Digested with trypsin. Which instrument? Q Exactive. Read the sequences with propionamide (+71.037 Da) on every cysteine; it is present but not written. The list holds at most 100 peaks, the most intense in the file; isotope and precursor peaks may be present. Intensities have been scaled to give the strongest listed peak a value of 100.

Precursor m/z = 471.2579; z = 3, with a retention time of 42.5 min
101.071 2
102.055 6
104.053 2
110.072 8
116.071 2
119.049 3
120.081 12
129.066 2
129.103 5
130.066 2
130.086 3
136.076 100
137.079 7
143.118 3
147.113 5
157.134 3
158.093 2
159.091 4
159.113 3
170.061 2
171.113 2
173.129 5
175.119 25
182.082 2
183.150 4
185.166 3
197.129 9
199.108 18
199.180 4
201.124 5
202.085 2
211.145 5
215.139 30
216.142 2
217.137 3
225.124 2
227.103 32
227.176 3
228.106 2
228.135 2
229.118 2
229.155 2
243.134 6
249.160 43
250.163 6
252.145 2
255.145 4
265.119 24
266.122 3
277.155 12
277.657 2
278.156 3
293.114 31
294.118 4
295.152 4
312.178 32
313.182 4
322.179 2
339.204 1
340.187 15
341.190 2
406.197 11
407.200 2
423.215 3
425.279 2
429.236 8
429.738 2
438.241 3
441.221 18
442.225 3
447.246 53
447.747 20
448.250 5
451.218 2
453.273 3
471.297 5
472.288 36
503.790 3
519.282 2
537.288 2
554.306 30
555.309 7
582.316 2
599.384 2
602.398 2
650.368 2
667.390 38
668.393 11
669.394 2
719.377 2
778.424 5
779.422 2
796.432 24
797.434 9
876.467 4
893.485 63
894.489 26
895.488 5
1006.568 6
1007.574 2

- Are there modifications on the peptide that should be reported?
  The answer is no.

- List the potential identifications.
  1) LYELPELLEHR | 0.99

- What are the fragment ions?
  E immonium at 102.055, H immonium at 110.072, Y immonium at 136.076, Y immonium iso1 at 137.079, y1-NH3 at 158.093, y1 at 175.119, internal LP-CO at 183.150, internal PE-CO at 199.108, internal LL-CO at 199.180, internal LP at 211.145, internal EL-CO at 215.139, internal EL-CO iso1 at 216.142, internal EL-H2O at 225.124, internal PE at 227.103, internal LL at 227.176, internal PE iso1 at 228.106, internal EL at 243.134, a2 at 249.160, a2 iso1 at 250.163, internal YE-CO at 265.119, internal YE-CO iso1 at 266.122, b2 at 277.155, b2 iso1 at 278.156, internal YE at 293.114, internal YE iso1 at 294.118, y2-NH3 at 295.152, y2 at 312.178, y2 iso1 at 313.182, internal ELP-H2O at 322.179, internal ELP at 340.187, internal ELP iso1 at 341.190, b3 at 406.197, b3 iso1 at 407.200, y3-H2O at 423.215, y7-H2O++ at 438.241, y3 at 441.221, y3 iso1 at 442.225, y7++ at 447.246, y7++ iso1 at 447.747, y7++ iso2 at 448.250, internal LPEL at 453.273, y8++ at 503.790, b4 at 519.282, y4 at 554.306, y4 iso1 at 555.309, internal PELLE at 582.316, y5-NH3 at 650.368, y5 at 667.390, y5 iso1 at 668.393, y5 iso2 at 669.394, internal PELLEH at 719.377, y6-H2O at 778.424, y6-H2O iso1 at 779.422, y6 at 796.432, y6 iso1 at 797.434, y7-NH3 at 876.467, y7 at 893.485, y7 iso1 at 894.489, y7 iso2 at 895.488, y8 at 1006.568, y8 iso1 at 1007.574

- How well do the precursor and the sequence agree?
  Referenced to the computed m/z of 471.2575, the error is +0.8 ppm.

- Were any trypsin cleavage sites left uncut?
  No site was missed.

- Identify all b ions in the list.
  b2, b3 and b4.